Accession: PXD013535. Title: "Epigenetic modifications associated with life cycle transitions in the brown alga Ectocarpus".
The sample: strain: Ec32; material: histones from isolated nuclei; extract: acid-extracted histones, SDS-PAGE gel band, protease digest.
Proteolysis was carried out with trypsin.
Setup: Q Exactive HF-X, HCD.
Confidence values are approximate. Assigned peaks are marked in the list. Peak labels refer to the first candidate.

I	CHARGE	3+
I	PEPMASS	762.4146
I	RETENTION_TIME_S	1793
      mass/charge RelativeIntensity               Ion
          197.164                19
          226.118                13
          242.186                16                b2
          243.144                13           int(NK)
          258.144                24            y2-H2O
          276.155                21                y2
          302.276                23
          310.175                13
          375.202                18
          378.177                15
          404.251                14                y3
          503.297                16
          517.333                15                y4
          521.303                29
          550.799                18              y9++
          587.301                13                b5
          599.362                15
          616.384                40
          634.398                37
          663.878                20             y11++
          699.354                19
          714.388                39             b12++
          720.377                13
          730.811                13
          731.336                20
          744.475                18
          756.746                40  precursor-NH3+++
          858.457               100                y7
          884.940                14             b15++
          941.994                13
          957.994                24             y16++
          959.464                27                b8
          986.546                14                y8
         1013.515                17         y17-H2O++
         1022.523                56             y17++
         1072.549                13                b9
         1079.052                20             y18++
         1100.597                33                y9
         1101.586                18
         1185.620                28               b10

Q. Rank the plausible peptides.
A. KIESEKEDLINKPDEIKEK
Reliability: very strong, 99%

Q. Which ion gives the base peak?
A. mz=858.457; ion=y7; description=the last 7 residues (PDEIKEK), charge 1+